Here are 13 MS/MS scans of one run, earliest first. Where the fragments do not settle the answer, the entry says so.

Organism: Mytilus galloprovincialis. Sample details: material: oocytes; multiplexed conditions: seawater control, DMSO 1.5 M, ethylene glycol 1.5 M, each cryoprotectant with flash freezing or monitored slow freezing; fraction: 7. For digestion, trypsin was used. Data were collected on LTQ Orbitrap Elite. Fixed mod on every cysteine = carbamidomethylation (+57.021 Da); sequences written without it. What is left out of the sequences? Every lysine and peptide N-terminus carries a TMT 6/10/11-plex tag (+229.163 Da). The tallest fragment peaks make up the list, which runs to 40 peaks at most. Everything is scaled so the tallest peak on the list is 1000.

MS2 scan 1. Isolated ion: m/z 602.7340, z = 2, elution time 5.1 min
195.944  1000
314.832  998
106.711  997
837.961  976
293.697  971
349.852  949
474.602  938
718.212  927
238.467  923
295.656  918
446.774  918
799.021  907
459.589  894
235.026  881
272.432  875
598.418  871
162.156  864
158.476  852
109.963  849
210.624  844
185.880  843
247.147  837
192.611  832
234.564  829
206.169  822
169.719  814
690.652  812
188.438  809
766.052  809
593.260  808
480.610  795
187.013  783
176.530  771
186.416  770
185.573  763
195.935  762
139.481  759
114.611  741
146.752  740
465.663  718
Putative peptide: unassigned

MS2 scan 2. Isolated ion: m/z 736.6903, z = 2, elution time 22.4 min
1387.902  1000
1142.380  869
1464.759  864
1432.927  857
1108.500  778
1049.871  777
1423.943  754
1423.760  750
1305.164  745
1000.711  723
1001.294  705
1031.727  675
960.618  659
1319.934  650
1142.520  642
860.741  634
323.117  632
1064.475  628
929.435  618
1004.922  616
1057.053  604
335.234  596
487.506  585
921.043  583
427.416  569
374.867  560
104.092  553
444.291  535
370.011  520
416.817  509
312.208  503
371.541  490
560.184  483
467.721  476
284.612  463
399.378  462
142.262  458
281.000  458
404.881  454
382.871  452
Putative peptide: not identified

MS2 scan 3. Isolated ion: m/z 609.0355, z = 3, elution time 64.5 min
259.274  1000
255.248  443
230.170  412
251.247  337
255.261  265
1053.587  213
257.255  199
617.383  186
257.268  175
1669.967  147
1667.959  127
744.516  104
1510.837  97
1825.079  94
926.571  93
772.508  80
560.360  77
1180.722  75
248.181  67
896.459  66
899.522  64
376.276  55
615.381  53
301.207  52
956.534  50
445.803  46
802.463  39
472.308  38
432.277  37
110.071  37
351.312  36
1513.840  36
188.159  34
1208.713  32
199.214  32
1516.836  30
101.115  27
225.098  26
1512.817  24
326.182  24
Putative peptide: AGGKPGPGQGPSK
How sure: 90%
Calculated monoisotopic mass: 1824.0826 Da
Labelled peaks:
230.170  cleaved tag
1053.587  y9
617.383  y4
744.516  a4
1825.079  prec
772.508  b4
560.360  y3
1180.722  a9
376.276  y1
301.207  b1
956.534  y8
802.463  y6
1208.713  b9

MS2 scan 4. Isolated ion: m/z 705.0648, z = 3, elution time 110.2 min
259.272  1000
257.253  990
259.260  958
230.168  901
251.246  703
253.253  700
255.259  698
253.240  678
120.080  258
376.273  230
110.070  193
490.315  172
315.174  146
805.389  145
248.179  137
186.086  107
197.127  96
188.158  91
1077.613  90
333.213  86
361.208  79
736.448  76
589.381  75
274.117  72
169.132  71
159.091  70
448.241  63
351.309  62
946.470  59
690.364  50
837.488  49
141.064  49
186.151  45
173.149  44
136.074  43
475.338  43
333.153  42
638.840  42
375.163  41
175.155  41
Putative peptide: MSLEDKNTFVNK
How sure: 90%
Calculated monoisotopic mass: 2112.1858 Da
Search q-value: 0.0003
Labelled peaks:
230.168  cleaved tag
120.080  F immonium
376.273  y1
490.315  y2
805.389  b5
333.213  a1
361.208  b1
736.448  y4
589.381  y3
448.241  b2
690.364  b4
837.488  y5

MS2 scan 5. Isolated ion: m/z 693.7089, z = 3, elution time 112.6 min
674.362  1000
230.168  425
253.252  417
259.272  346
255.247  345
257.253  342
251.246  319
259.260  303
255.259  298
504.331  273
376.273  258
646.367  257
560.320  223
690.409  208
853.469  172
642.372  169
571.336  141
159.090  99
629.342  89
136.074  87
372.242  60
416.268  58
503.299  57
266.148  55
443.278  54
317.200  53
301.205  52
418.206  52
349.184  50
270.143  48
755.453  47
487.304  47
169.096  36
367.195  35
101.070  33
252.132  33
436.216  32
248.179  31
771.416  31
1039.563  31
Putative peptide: unidentified

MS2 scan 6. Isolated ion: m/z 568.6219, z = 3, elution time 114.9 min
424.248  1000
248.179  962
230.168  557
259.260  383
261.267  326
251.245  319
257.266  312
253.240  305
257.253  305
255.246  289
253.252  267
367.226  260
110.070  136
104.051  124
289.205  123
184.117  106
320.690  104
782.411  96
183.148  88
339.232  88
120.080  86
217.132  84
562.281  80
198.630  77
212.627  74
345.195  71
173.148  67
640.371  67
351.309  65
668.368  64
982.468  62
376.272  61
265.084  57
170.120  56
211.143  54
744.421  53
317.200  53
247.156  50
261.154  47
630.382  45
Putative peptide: no reliable match

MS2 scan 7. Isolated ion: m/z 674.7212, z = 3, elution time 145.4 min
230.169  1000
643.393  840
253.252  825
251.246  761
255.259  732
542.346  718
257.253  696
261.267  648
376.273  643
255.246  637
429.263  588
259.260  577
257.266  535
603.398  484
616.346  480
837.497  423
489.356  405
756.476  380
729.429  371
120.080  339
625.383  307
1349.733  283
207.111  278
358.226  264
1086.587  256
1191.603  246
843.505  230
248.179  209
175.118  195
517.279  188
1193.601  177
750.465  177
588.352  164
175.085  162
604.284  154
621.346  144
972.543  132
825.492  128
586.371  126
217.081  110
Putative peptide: QAITLSEGGVSFNLK
How sure: 99%
Calculated monoisotopic mass: 2021.1563 Da
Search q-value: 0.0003
Labelled peaks:
230.169  cleaved tag
643.393  b4
542.346  b3
376.273  y1
429.263  b2
603.398  y3
837.497  y5
489.356  y2
756.476  b5
120.080  F immonium
625.383  b4-H2O
358.226  b1
1086.587  b9
843.505  b6
750.465  y4
972.543  b7
825.492  b6-H2O
586.371  y3-NH3
217.081  internal-SE

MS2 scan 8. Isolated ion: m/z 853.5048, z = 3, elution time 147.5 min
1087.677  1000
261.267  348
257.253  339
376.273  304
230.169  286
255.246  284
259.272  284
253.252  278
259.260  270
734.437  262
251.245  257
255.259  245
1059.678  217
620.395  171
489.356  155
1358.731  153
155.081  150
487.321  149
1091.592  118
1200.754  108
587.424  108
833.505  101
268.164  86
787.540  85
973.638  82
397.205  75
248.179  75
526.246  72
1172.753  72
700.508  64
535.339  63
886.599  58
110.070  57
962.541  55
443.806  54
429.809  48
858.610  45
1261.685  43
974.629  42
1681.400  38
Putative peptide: KLSVSNIPGIEEVNMIK
How sure: 99%
Calculated monoisotopic mass: 2557.5122 Da
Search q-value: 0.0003
Labelled peaks:
1087.677  b6
376.273  y1
230.169  cleaved tag
734.437  y4
1059.678  a6
620.395  y3
489.356  y2
1358.731  y10
155.081  internal-PG
487.321  b5^2+
1091.592  y7
1200.754  b7
587.424  b1
833.505  y5
268.164  internal-IPG
787.540  b3
973.638  b5
397.205  internal-PGIE
526.246  internal-PGIEE
700.508  b2
535.339  b6-H2O^2+
886.599  b4
962.541  y6
443.806  b4^2+
858.610  a4
1261.685  y9

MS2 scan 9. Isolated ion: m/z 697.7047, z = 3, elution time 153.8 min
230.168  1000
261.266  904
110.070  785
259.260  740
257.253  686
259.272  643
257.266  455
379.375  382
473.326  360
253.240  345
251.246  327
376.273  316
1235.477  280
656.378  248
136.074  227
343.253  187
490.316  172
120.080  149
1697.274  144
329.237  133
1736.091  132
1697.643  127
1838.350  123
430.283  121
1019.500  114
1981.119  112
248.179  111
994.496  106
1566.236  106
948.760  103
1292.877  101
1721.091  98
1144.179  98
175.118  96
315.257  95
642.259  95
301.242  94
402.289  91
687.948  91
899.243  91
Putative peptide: LSSFTDNYTLVMNK
How sure: 65%
Labelled peaks:
230.168  cleaved tag
376.273  y1
136.074  Y immonium
343.253  b1
490.316  y2
120.080  F immonium
430.283  b2
994.496  b7
315.257  a1
402.289  a2

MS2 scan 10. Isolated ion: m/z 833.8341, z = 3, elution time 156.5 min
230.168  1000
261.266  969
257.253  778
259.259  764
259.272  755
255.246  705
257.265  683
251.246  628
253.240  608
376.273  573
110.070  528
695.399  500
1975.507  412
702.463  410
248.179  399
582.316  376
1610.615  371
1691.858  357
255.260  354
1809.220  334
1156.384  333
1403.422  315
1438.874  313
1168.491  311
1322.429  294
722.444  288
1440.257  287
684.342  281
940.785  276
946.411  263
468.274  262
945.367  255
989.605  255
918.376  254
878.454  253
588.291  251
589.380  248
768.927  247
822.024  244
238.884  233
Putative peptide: THNIPIENLIGPGVIINVK
How sure: 90%
Calculated monoisotopic mass: 2498.4990 Da
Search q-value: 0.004
Labelled peaks:
230.168  cleaved tag
376.273  y1
110.070  H immonium
695.399  b4
702.463  y4
582.316  b3
468.274  b2
589.380  y3

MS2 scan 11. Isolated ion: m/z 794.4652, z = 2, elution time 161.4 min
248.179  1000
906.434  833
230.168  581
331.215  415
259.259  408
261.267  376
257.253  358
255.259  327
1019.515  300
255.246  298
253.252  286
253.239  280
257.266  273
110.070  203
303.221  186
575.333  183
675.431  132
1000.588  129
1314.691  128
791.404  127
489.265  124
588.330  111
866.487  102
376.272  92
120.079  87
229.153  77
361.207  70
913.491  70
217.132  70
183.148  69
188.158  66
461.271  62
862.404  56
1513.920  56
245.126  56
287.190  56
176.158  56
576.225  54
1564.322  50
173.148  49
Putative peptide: MQVPIDWLK
How sure: 55%
Labelled peaks:
230.168  cleaved tag
675.431  y3
1000.588  y6
489.265  b2
588.330  b3
376.272  y1
361.207  b1
913.491  b6
461.271  a2

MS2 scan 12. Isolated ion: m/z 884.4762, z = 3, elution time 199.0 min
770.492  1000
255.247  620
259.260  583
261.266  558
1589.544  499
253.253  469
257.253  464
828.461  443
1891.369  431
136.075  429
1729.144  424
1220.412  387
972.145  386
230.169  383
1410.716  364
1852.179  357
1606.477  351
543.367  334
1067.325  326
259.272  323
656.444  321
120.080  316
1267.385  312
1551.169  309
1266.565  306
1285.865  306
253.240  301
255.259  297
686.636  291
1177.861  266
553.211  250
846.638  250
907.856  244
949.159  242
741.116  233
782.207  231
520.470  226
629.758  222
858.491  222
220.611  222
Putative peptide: ISLLNLLAYYNSNDPPEEK
How sure: 35%
Labelled peaks:
770.492  b5
828.461  y5
136.075  Y immonium
230.169  cleaved tag
543.367  b3
656.444  b4

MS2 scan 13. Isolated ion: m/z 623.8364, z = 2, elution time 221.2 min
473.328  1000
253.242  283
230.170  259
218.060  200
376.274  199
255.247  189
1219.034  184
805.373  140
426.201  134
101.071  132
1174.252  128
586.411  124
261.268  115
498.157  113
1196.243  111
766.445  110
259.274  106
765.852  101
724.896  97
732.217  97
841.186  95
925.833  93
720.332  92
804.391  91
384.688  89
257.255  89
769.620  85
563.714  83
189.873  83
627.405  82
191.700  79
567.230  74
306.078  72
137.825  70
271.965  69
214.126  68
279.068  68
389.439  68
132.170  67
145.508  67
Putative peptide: no reliable match